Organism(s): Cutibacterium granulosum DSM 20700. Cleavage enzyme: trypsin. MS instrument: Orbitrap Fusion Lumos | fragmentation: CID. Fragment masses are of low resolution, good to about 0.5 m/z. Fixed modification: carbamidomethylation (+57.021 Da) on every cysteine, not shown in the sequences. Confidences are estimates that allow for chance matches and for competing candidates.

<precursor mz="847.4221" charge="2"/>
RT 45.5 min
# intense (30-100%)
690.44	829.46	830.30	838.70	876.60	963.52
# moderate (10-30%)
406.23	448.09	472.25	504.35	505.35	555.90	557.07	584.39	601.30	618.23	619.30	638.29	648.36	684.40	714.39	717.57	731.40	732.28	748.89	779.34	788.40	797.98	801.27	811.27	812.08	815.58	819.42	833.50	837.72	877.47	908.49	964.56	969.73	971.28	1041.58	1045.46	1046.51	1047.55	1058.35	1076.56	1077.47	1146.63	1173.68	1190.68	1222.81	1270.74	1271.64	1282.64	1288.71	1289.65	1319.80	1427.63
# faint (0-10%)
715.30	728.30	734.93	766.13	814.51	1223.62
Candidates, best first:
1. FLNENLSGEANVTTGK (confidence 0.99)
Formula: C72H116N20O27
Calculated mass: 1692.8319 Da
Precursor error: -1.3 ppm
Bonds covered: 11 of 15
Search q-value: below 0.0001
Source protein: CTP synthase (pyrG, U1GHT5)
Observed mass: 1692.830 Da
Annotation:
406.23 → y4
504.35 → b4
505.35 → y5
601.30 → b5-NH3
618.23 → b5
619.30 → y6
690.44 → y7
714.39 → b6-NH3
715.30 → b6-NH3 isotope
717.57 → y14 2+
731.40 → b6
819.42 → y8
838.70 → precursor-H2O 2+
876.60 → y9
877.47 → y9 isotope
963.52 → y10
964.56 → y10 isotope
1076.56 → y11
1077.47 → y11 isotope
1190.68 → y12
1270.74 → b12-H2O
1288.71 → b12
1289.65 → b12 isotope
1319.80 → y13